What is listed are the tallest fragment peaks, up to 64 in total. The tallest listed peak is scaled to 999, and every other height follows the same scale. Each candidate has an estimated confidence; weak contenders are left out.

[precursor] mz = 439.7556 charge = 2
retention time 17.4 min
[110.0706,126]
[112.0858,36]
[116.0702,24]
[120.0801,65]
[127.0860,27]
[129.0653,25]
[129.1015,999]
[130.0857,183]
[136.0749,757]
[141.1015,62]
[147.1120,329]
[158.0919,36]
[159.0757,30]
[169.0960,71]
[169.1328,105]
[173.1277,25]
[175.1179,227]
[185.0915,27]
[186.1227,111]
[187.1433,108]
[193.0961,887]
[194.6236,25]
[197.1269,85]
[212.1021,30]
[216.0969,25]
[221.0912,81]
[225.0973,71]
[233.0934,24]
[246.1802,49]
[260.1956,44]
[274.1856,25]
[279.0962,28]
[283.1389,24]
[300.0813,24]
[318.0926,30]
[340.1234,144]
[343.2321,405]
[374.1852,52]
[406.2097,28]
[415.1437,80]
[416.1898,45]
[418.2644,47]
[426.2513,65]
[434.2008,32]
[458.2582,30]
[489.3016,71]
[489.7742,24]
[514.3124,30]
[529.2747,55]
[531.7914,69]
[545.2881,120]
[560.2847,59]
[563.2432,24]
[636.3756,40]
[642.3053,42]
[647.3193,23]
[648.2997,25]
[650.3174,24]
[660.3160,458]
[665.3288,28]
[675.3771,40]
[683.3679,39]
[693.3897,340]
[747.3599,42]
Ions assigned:
147.1120	y1
260.1956	y2
418.2644	y4
489.3016	y5
693.3897	y7
186.1227	b2
129.1015	y1-H2O
130.0857	y1-NH3
343.2321	y3-H2O
675.3771	y7-H2O
169.0960	b2-NH3
120.0801	immonium F
Best hit: GKGFAGTIK
Probability: 0.99
PTMs: none; Chemical formula: C40H67N11O11; Monoisotopic mass: 877.5022 Da; Explained intensity: 37%; Observed mass: 877.497 Da

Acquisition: The digestion used trypsin. The instrument was Orbitrap Exploris 480, and the fragmentation method was HCD.